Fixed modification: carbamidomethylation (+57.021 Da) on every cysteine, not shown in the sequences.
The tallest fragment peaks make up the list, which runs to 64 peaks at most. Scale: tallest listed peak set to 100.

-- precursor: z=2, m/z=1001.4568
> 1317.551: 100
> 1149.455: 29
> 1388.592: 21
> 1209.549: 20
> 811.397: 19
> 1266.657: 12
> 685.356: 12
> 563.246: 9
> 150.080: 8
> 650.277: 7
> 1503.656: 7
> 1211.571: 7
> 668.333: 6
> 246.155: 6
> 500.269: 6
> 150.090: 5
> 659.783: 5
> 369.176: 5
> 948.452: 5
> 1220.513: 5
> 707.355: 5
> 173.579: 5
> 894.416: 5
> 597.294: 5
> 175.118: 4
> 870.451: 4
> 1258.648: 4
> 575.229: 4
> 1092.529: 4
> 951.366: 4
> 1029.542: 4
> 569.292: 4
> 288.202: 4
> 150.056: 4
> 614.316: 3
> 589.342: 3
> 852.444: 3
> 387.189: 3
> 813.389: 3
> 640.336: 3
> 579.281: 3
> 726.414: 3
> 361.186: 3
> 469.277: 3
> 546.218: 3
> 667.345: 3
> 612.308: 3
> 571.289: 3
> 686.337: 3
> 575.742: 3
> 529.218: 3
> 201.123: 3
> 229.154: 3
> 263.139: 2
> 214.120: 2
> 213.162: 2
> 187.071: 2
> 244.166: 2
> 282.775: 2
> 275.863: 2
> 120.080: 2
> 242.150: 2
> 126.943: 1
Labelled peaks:
y1 +R 175.12
y2 +A 246.16
y3 +D 361.19
y5 +SD 563.25
y6 +S 650.28
y9 +GED 951.37
y11 +PT 1149.46
y11++ 575.23
y12 +A 1220.51
y13 +P 1317.55
y14 +A 1388.59
b4 387.19
b5 +L 500.27
b6 +N 614.32
b7 +A 685.36
y5-NH3 546.22
b4-H2O 369.18
b6-NH3 597.29
b7-H2O 667.35
b7-NH3 668.33
int. GE 187.07
Proposed peptide: SELGLNAPAPTGEDSSDDAR, almost certain
Modified residues: none; Elemental formula: C80H128N24O36; Calculated monoisotopic mass: 2000.8923 Da; Mass error: +3.4 ppm; Explained intensity: 56%; Bonds covered: 12 of 19; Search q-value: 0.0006; Residues the ladder does not order: S1-G4, P10-T11, G12-D14, S16-D17

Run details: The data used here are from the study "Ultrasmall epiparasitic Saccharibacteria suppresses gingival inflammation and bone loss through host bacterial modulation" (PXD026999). The origin of the sample is Schaalia odontolytica. The study asks how association with the ultrasmall epibiont Saccharibacteria (TM7) changes its host bacterium Schaalia odontolytica XH001 and its ability to induce periodontal inflammation. Cell wall proteomes of XH001 cultures with and without the TM7 epibiont (5 biological replicates each) were compared by nanoLC-MS/MS. Sample conditions: material: cell wall; medium: brain heart infusion (BHI) broth; time: 24 h growth; extract: mutanolysin-released cell wall proteins. Digestion: trypsin. Instrument: Orbitrap Fusion.